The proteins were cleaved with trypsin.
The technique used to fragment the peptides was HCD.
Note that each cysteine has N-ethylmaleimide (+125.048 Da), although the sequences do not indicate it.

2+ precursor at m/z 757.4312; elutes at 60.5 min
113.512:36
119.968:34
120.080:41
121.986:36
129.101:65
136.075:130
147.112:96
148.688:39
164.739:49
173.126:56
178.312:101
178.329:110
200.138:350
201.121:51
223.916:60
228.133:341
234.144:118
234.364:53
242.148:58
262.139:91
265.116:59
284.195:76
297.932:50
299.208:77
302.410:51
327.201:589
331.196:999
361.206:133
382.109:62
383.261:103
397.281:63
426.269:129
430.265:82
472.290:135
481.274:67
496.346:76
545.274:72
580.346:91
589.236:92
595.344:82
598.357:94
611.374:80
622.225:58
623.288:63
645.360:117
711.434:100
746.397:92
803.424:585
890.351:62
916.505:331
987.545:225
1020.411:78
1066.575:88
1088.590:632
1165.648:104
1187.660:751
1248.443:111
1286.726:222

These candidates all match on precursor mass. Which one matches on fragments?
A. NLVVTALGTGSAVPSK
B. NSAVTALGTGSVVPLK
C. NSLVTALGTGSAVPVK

A: NLVVTALGTGSAVPSK. Compare the matched b and y ions: 17 for A, 1 for B and 1 for C.

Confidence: very high
Peaks accounted for:
  331.196 y3
  1187.660 y13
  1088.590 y12
  327.201 b3
  803.424 y9
  200.138 a2
  228.133 b2
  916.505 y10
  987.545 y11
  1286.726 y14
  426.269 b4
  234.144 y2
  645.360 y7
  1165.648 b13-H2O
  711.434 b7
  147.112 y1
  598.357 b6
  746.397 y8
  580.346 b6-H2O
  1066.575 b12-H2O
  430.265 y4
  299.208 a3
  129.101 y1-H2O
  242.148 internal ALG
  173.126 internal VT-CO
  201.121 internal VT